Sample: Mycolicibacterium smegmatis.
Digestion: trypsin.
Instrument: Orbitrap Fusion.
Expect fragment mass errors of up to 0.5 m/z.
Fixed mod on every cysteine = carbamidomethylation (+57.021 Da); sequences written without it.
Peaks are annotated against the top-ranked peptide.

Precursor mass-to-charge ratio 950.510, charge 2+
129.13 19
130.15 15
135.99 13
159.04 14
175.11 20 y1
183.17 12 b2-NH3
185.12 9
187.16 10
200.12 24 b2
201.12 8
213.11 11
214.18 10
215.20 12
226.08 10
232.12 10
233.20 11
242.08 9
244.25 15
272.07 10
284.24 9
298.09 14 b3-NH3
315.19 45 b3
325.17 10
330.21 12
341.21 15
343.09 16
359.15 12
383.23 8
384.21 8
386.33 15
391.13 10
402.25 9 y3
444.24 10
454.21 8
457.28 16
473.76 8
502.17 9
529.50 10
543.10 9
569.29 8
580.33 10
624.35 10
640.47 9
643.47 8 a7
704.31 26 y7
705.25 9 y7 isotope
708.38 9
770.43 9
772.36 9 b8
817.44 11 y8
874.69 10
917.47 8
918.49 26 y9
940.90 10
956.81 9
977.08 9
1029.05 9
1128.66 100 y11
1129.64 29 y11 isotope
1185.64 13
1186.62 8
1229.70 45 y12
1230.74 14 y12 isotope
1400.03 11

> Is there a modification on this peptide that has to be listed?
No, nothing to report.

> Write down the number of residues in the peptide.
The peptide has 19 residues.

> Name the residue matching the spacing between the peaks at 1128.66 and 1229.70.
The observed gap, 101.04, agrees with the residue mass of threonine (T), 101.05.

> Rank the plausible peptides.
AQDVSGLTPITLGSSANLR
Confidence in the match: 0.99

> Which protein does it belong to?
Peptidase S1 and S6, chymotrypsin/Hap (MSMEG_5486, A0R3I6), residues 222 to 240.